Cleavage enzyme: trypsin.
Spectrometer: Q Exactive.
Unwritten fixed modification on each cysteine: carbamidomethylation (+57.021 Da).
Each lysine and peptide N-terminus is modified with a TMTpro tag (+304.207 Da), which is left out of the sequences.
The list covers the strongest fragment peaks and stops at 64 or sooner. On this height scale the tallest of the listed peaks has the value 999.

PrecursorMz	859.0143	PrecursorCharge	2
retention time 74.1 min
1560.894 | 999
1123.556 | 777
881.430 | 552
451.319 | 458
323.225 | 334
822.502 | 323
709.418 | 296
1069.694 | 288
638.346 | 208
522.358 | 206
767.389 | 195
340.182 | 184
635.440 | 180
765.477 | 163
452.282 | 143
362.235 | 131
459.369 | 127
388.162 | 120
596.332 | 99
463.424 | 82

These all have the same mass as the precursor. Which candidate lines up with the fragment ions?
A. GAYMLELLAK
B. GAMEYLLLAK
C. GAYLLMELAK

Answer: C, GAYLLMELAK. Matches (b and y ions) = 5 for A, 4 for B and 7 for C.

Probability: 0.99
Matched peaks: b1 at 362.235, y1 at 451.319, y2 at 522.358, b3 at 596.332, y3 at 635.440, b4 at 709.418, b5 at 822.502